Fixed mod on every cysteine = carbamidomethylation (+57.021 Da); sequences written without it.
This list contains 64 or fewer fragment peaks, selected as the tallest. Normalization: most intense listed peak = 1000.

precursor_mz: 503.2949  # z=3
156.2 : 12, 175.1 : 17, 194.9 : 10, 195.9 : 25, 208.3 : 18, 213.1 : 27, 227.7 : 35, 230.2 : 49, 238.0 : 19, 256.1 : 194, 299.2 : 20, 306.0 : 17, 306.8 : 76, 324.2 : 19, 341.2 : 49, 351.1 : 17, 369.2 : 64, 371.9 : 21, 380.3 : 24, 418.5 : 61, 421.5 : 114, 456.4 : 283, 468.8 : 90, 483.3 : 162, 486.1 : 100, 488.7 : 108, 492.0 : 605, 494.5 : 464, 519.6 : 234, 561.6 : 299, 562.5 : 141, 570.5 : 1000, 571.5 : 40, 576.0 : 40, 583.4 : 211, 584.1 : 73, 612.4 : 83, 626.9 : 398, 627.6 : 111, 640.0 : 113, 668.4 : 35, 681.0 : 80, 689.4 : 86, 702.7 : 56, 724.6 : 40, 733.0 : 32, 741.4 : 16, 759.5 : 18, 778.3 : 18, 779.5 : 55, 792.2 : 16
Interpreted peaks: 492.0 b9++, 456.4 y8++ or b8++, 483.3 b9-NH3++ or b9-H2O++, 341.2 b3+, 668.4 b6+, 227.7 b4++
Proposed sequence: ALRIE(+14.02)ARSAEHLK
Chance of being right: 75%
Other possibilities: ALRIEAR(+14.02)SAEHLK, probability 5%; anything else, probability 20%
The site of the modification is ambiguous.

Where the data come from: This sample is of Homo sapiens origin. Sample conditions: strain: MCF-7; material: cells; extract: immunoprecipitate, in-gel trypsin digest. Protease: trypsin. Fragment m/z values are accurate only to about 0.5.